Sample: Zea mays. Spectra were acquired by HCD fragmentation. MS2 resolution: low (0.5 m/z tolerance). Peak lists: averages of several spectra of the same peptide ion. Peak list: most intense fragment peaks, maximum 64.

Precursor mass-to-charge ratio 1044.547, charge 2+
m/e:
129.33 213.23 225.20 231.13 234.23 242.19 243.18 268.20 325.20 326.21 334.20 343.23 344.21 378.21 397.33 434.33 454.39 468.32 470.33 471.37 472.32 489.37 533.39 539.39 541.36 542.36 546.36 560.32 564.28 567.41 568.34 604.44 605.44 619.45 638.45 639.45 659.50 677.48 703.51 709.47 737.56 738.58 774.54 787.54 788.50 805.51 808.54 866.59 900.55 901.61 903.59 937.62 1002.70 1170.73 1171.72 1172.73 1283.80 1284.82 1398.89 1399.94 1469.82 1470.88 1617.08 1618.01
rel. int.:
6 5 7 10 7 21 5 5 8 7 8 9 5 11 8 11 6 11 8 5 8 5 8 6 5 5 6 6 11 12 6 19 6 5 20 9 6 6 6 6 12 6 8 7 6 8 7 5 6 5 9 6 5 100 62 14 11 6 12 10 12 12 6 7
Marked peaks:
y2	234.23
y4	434.33
y5	533.39
y6	604.44
y7	703.51
y8	774.54
y9	903.59
y10	1002.70
y12	1170.73
y13	1283.80
y14	1398.89
y15	1469.82
y16	1617.08
b2	242.19
b3	343.23
b4	472.32
b5	619.45
b7	805.51
y1-H2O	129.33
b2-NH3	225.20
b3-H2O	325.20
b4-H2O	454.39
b7-H2O	787.54
b8-H2O	900.55
y6 isotope	605.44
y12 isotope	1171.72
y13 isotope	1284.82
y14 isotope	1399.94
y15 isotope	1470.88
y16 isotope	1618.01
Possible peptides:
#1 LQTEFADIPAVEAVAVAESK | 99%
Calculated mass: 2087.0787 Da
Cleavages seen: 15 of 19